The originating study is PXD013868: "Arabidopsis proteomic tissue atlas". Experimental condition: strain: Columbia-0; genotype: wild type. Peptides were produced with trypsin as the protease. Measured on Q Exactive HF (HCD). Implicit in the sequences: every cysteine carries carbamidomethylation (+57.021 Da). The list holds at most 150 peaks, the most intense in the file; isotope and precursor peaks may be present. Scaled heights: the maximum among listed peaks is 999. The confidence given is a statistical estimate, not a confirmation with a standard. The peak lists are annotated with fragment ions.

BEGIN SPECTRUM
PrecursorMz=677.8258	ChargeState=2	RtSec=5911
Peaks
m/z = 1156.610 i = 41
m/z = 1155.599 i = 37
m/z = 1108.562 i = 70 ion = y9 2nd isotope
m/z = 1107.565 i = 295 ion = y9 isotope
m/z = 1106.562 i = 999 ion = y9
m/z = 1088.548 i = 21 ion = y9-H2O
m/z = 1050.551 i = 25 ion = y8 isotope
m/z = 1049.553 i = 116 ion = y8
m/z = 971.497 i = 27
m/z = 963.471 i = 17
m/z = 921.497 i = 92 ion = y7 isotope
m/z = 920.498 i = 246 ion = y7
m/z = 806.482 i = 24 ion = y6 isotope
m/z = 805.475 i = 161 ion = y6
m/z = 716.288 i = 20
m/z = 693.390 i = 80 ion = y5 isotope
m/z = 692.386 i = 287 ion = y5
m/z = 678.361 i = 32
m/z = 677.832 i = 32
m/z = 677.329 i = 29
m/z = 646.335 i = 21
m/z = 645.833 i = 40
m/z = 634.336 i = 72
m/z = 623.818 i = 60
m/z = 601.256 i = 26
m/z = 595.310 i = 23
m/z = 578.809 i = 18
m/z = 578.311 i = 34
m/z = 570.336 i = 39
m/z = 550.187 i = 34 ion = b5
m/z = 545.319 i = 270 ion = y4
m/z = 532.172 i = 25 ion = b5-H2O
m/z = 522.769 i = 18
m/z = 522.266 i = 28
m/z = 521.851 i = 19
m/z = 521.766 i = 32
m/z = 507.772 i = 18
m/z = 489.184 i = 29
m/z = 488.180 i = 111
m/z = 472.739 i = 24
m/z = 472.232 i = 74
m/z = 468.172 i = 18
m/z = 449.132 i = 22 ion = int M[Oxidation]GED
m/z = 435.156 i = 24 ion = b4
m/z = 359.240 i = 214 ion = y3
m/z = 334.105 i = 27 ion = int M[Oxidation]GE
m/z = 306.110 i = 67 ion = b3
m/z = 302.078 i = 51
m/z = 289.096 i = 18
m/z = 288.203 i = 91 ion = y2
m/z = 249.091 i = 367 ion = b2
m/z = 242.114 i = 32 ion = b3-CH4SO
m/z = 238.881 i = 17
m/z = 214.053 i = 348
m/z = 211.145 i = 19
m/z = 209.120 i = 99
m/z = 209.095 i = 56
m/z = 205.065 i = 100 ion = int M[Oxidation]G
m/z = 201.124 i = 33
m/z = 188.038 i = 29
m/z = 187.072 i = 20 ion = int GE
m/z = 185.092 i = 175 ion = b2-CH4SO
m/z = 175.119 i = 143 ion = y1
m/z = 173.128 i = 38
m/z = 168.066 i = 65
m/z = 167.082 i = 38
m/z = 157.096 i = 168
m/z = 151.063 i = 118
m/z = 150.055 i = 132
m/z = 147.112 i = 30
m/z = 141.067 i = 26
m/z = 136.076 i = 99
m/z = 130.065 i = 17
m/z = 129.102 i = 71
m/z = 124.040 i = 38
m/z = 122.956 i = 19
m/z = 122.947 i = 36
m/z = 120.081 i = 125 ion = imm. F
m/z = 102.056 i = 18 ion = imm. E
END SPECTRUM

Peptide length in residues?
11 amino acid residues.

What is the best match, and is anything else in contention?
TM[Oxidation]GEDLFWALR
Reliability: very likely
Other candidates: TM[Oxidation]GEDLFWAIR (long shot)
The I/L forms fit the peaks equally well.

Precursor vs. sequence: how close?
Taking 677.8266 as the calculated m/z, the error equals -1.2 ppm.

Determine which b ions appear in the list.
b2, b3, b4 and b5.

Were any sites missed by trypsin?
Missed sites: 0.